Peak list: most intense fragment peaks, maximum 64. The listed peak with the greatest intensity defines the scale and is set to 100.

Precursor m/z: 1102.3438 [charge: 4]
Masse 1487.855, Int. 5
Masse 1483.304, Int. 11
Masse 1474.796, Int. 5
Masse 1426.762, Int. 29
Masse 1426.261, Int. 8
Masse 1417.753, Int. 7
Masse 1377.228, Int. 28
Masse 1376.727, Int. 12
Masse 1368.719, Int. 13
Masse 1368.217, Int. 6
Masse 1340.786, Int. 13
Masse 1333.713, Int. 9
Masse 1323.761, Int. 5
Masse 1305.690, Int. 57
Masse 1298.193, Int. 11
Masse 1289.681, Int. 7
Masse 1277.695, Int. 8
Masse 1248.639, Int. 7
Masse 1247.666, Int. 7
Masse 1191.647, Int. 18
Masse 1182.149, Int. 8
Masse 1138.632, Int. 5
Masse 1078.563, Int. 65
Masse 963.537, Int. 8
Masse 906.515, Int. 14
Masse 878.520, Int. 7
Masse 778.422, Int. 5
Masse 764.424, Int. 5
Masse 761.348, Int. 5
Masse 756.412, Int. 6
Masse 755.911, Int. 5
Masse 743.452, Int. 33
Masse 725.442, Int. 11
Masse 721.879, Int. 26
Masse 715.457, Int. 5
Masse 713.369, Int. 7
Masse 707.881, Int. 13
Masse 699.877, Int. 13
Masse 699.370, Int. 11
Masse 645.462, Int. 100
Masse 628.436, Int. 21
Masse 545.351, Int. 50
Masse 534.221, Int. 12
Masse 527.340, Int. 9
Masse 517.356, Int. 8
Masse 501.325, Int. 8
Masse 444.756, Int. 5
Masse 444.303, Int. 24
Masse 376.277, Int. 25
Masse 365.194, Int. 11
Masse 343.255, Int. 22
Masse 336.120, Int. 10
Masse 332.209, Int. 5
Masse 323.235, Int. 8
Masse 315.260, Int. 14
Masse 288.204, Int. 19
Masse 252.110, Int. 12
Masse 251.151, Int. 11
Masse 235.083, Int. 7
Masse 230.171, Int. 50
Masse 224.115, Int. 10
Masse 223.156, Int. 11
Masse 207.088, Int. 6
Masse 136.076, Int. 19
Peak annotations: imm Y 136.076, int. HL-CO 223.156, int. NH-CO 224.115, intact tag 230.171, int. HL 251.151, int. NH 252.110, a(1)+ 315.260, y(3)++ 323.235, int. YGD 336.120, b(1)+ 343.255, int. LNH 365.194, y(1)+ 376.277, b(2)+ 444.303, a(3)+ 517.356, b(3)-H2O+ 527.340, int. PTYGD 534.221, b(3)+ 545.351, y(3)-NH3+ 628.436, y(3)+ 645.462, b(11)-NH3++ 713.369, a(5)+ 715.457, b(11)++ 721.879, b(5)-H2O+ 725.442, b(5)+ 743.452, b(12)++ 778.422, a(6)+ 878.520, b(6)+ 906.515, b(7)+ 963.537, b(8)+ 1078.563, b(9)+ 1191.647, a(10)+ 1277.695, b(10)+ 1305.690, y(10)-NH3+ 1323.761, y(10)+ 1340.786, y(23)-NH3++ 1368.217, y(23)-NH3++ 13C 1368.719, y(23)++ 1376.727, y(23)++ 13C 1377.228, y(24)-NH3++ 1417.753, y(24)++ 1426.261, y(11)+ 1487.855
Sequence: [TMT6plex]-LTTPTYGDLNHLVSATMSGVTTC[Carbamidomethyl]LRFPGQLNADLRK[TMT6plex] [fairly high, 90%]
PTMs: a TMT 6/10/11-plex tag on the N-terminus, carbamidomethylation on C23 and a TMT 6/10/11-plex tag on K36 | Share of listed intensity explained: 79% | Backbone bonds with an ion: 16 of 35

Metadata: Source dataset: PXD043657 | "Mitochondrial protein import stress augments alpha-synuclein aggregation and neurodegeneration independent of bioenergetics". Biological source: Mus musculus. Protease used: trypsin. Mass spectrometer used: Orbitrap Fusion Lumos.